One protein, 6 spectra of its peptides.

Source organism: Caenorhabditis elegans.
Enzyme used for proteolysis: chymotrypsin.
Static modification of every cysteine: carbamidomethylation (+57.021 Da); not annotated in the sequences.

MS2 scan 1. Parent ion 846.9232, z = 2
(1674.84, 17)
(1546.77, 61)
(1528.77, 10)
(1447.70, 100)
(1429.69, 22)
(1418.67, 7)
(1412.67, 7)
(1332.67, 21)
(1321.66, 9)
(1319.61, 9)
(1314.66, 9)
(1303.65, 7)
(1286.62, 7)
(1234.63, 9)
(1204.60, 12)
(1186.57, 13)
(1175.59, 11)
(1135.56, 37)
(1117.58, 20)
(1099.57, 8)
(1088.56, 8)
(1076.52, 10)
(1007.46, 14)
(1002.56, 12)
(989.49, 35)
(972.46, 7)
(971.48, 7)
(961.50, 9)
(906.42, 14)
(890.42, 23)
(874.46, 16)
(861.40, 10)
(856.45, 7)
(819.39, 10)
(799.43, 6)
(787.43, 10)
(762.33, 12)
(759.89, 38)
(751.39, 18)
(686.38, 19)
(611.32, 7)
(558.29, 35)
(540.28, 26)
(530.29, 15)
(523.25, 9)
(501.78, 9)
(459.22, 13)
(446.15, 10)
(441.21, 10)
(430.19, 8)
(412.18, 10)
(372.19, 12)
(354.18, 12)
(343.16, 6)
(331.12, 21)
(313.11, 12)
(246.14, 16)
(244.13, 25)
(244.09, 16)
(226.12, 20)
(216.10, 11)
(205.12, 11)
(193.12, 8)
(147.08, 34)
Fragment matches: 1447.70 -> b13; 1546.77 -> b14; 1135.56 -> y10; 558.29 -> b5; 147.08 -> y1; 540.28 -> b5-H2O; 244.13 -> b2; 1429.69 -> b13-H2O; 1332.67 -> b12; 331.12 -> internal-DQS; 226.12 -> b2-H2O; 1117.58 -> b10; 686.38 -> b6; 246.14 -> y2; 874.46 -> b8; 244.09 -> internal-DQ; 530.29 -> a5; 1007.46 -> y9; 906.42 -> y8; 459.22 -> b4; 372.19 -> b3; 354.18 -> b3-H2O; 313.11 -> internal-DQS-H2O; 1002.56 -> b9; 216.10 -> internal-QS; 441.21 -> b4-H2O; 1528.77 -> b14-H2O; 819.39 -> y7; 446.15 -> internal-DSQD; 787.43 -> b7; 1321.66 -> y12; 501.78 -> b9(2+); 1314.66 -> b12-H2O; 1234.63 -> y11; 430.19 -> internal-DQSV; 1099.57 -> b10-H2O; 856.45 -> b8-H2O; 1303.65 -> y12-H2O; 343.16 -> y3-H2O
Peptide call: KDQSVKTSKDSQDVQ
Confidence in the match: highly likely, 90%
Runners-up: DKQSVKTSKDSQDVQ (less likely, 10%)
These differ by one swap of neighbours.

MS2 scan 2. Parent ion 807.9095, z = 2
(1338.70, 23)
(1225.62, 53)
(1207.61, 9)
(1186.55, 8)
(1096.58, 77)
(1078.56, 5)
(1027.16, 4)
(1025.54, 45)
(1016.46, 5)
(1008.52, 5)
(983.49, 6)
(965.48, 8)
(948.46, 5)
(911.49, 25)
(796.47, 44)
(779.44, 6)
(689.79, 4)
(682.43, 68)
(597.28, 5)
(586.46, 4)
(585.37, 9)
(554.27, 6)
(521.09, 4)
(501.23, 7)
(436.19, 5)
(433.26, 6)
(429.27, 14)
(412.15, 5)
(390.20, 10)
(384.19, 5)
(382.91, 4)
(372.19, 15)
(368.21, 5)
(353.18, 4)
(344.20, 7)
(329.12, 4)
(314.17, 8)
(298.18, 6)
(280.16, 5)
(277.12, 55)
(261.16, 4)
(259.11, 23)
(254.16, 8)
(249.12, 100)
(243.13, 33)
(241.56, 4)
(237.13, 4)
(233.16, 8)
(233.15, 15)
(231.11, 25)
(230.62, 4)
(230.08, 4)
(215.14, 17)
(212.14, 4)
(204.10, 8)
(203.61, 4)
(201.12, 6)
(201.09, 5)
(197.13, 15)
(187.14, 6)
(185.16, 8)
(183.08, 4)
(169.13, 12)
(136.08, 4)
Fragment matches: 249.12 -> a2; 1096.58 -> y10; 682.43 -> y6; 277.12 -> b2; 1225.62 -> y11; 1025.54 -> y9; 796.47 -> y7; 243.13 -> internal-LE; 911.49 -> y8; 259.11 -> b2-H2O; 1338.70 -> y12; 215.14 -> y2-H2O; 372.19 -> b3-H2O; 197.13 -> internal-PV; 233.15 -> y2; 429.27 -> y4; 169.13 -> internal-PV-CO; 390.20 -> b3; 585.37 -> y5; 1207.61 -> y11-H2O; 254.16 -> internal-PR; 314.17 -> internal-LEA; 1186.55 -> b10; 233.16 -> internal-FL-CO; 501.23 -> b4-H2O; 201.12 -> internal-VT; 298.18 -> internal-PVT; 779.44 -> y7-NH3; 201.09 -> internal-EA; 1078.56 -> y10-H2O; 368.21 -> internal-NPR; 280.16 -> internal-PVT-H2O; 261.16 -> internal-FL; 183.08 -> internal-EA-H2O; 230.08 -> internal-ND
Peptide call: EFLEANDNPRPVTI
Confidence in the match: almost certain, 99%

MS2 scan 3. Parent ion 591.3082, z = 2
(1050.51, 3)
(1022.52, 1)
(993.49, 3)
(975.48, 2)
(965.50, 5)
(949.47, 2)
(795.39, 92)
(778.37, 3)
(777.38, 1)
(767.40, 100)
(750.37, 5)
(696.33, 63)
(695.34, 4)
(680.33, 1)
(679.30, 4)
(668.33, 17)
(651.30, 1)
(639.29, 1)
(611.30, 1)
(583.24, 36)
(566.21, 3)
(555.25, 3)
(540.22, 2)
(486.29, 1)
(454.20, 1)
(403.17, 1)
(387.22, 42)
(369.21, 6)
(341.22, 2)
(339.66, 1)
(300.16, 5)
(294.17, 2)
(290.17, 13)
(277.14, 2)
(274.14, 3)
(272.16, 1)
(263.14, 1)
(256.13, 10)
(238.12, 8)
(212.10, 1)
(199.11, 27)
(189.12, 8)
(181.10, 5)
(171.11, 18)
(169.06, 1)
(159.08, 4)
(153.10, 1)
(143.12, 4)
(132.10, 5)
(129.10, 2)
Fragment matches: 767.40 -> a6; 795.39 -> b6; 696.33 -> b5; 387.22 -> y4; 583.24 -> b4; 199.11 -> internal-PT; 171.11 -> y2-H2O; 668.33 -> a5; 290.17 -> y3; 256.13 -> internal-PTG; 238.12 -> internal-PTG-H2O; 189.12 -> y2; 369.21 -> y4-H2O; 965.50 -> a8; 181.10 -> internal-PT-H2O; 132.10 -> y1; 159.08 -> internal-TG; 679.30 -> b5-NH3; 993.49 -> b8; 555.25 -> a4; 778.37 -> b6-NH3; 1050.51 -> b9; 566.21 -> b4-NH3; 294.17 -> b2; 540.22 -> internal-HCEL; 277.14 -> b2-NH3; 975.48 -> b8-H2O; 454.20 -> b3; 272.16 -> y3-H2O; 1022.52 -> a9; 486.29 -> y5; 339.66 -> b5-H2O(2+); 777.38 -> b6-H2O; 403.17 -> internal-CEL
Peptide call: RHCELVPTGL
Confidence in the match: almost certain, 99%

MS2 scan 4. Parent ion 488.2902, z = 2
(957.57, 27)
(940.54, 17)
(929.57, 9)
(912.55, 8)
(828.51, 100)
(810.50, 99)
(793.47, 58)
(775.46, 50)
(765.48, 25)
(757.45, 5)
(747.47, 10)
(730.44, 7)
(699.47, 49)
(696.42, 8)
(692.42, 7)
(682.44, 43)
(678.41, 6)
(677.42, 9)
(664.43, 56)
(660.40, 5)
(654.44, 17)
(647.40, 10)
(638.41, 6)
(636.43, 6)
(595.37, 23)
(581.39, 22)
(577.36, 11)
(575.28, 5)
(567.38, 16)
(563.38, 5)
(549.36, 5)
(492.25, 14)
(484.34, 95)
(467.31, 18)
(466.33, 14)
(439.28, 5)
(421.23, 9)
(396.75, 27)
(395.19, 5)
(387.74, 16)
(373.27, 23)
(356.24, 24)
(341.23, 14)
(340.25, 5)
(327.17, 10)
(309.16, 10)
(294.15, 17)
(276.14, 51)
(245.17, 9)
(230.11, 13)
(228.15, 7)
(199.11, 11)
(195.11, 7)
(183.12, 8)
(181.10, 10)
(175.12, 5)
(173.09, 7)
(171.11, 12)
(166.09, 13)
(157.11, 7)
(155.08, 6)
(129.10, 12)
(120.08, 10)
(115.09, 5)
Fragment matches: 810.50 -> b7; 484.34 -> b4; 793.47 -> b7-NH3; 664.43 -> b6-H2O; 276.14 -> y2-H2O; 682.44 -> b6; 396.75 -> b7-H2O(2+); 356.24 -> b3; 581.39 -> b5; 467.31 -> b4-NH3; 654.44 -> a6; 294.15 -> y2; 492.25 -> y4; 466.33 -> b4-H2O; 230.11 -> internal-TQ; 166.09 -> y1; 171.11 -> internal-PT-CO; 199.11 -> internal-PT; 309.16 -> internal-PTQ-H2O; 120.08 -> imm(F); 327.17 -> internal-PTQ; 181.10 -> internal-PT-H2O; 228.15 -> b2; 563.38 -> b5-H2O; 395.19 -> y3
Peptide call: RAKKPTQF
Confidence in the match: almost certain, 99%

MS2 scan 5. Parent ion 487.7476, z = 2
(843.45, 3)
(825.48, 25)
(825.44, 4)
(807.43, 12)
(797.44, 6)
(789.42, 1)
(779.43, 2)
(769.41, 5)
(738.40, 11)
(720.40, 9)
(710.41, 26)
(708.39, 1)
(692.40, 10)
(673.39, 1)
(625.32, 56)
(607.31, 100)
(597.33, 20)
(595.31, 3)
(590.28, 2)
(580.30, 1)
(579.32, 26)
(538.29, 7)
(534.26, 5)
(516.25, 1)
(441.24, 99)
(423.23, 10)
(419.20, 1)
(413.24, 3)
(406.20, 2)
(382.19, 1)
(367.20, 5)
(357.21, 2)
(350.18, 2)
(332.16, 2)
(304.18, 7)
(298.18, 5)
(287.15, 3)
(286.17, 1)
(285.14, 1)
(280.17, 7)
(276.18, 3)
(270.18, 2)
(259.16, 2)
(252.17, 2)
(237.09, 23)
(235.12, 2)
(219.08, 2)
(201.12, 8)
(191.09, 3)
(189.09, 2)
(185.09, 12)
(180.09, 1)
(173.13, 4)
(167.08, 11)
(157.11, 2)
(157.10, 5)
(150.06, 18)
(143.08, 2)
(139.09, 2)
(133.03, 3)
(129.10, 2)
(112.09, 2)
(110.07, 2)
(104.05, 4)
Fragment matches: 607.31 -> b5-H2O; 441.24 -> b3; 625.32 -> b5; 710.41 -> a6; 237.09 -> y2; 597.33 -> a5; 150.06 -> y1; 807.43 -> b7-H2O; 185.09 -> internal-PS; 738.40 -> b6; 167.08 -> internal-PS-H2O; 423.23 -> b3-H2O; 720.40 -> b6-H2O; 201.12 -> internal-SL; 304.18 -> b2; 280.17 -> internal-PSL-H2O; 538.29 -> b4; 797.44 -> a7; 157.10 -> internal-PS-CO; 534.26 -> y5; 298.18 -> internal-PSL; 173.13 -> internal-SL-CO; 825.44 -> b7; 104.05 -> imm(M); 413.24 -> a3; 276.18 -> a2; 287.15 -> b2-NH3; 110.07 -> imm(H); 112.09 -> imm(R-NH3); 219.08 -> y2-H2O; 235.12 -> internal-HP; 332.16 -> y3-H2O; 350.18 -> y3; 382.19 -> internal-FHP; 516.25 -> y5-H2O; 285.14 -> internal-FH; 419.20 -> y4-H2O; 286.17 -> b2-H2O
Peptide call: RFHPSLSM
Confidence in the match: almost certain, 99%

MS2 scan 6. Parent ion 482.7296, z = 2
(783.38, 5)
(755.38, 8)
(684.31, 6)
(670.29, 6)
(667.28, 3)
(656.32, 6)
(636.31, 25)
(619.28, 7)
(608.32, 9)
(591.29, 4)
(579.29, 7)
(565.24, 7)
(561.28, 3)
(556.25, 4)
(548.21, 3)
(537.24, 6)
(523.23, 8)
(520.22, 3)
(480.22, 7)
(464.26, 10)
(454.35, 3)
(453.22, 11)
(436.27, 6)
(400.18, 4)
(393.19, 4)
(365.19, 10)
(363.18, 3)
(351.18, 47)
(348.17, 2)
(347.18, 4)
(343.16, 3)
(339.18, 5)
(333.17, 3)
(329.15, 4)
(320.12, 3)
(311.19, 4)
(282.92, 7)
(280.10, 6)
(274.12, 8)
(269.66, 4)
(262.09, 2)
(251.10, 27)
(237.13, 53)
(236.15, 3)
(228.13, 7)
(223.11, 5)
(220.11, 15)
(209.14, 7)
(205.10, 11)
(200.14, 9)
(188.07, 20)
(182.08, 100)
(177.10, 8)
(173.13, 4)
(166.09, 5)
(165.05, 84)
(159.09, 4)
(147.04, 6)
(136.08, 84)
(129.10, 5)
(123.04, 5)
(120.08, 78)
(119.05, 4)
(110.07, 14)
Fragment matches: 182.08 -> y1; 136.08 -> imm(Y); 120.08 -> imm(F); 237.13 -> b2; 351.18 -> b3; 636.31 -> b6; 110.07 -> imm(H); 205.10 -> internal-GF; 464.26 -> b4; 365.19 -> internal-HNI; 200.14 -> internal-NI-CO; 608.32 -> a6; 177.10 -> internal-GF-CO; 755.38 -> a7; 579.29 -> b5; 209.14 -> a2; 480.22 -> internal-HNID; 619.28 -> b6-NH3; 228.13 -> internal-NI; 436.27 -> a4; 783.38 -> b7; 400.18 -> internal-NIDG; 329.15 -> y2; 333.17 -> b3-H2O; 561.28 -> b5-H2O; 320.12 -> internal-DGF; 343.16 -> internal-NID
Peptide call: VHNIDGFY
Confidence in the match: almost certain, 99%

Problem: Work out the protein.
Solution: 26S rRNA (cytosine-C(5))-methyltransferase nsun-1 (nsun-1, Q9TYV5).

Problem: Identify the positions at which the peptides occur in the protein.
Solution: EFLEANDNPRPVTI (220-233), KDQSVKTSKDSQDVQ (393-407), RHCELVPTGL (457-466), RFHPSLSM (480-487), VHNIDGFY (495-502), RAKKPTQF (628-635).

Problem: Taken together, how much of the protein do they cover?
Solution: Coverage = 63/664 residues = 9%.